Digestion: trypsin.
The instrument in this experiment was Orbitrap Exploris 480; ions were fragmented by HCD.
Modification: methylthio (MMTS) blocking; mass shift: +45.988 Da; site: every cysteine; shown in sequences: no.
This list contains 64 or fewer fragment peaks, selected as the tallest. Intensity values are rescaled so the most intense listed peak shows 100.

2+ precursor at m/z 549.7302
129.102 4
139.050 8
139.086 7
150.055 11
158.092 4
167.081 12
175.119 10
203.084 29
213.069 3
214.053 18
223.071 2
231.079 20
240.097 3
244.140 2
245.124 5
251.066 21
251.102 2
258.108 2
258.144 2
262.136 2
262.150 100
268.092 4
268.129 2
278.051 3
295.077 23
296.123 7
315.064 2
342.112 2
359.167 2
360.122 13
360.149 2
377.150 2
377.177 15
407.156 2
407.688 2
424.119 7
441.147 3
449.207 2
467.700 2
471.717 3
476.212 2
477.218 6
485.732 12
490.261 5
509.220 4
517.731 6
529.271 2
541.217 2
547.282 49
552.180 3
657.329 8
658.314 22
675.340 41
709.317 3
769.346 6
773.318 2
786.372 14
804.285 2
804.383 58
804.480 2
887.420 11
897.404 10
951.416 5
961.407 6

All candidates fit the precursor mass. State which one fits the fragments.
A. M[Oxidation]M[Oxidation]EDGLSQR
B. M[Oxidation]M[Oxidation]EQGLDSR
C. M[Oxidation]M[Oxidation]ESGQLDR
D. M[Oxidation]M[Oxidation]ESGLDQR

B - M[Oxidation]M[Oxidation]EQGLDSR. Count of matched b and y ions: 7 for A, 12 for B, 7 for C and 7 for D.

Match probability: 99%
Peak assignments:
262.15 → y2
804.38 → y7
547.28 → y5
675.34 → y6
295.08 → b2
658.31 → y6-NH3
231.08 → b2-CH4SO
377.18 → y3
786.37 → y7-H2O
360.12 → b3-CH4SO
887.42 → y8-CH4SO
175.12 → y1
657.33 → y6-H2O
424.12 → b3
517.73 → parent-CH4SO²⁺
951.42 → y8
245.12 → y2-NH3
490.26 → y4
158.09 → y1-NH3
240.10 → internal-EQ-H2O
552.18 → b4
476.21 → y8²⁺
258.11 → internal-EQ
467.70 → y8-NH3²⁺
541.22 → parent-NH3²⁺
244.14 → y2-H2O
529.27 → y5-H2O
360.15 → y3-NH3
359.17 → y3-H2O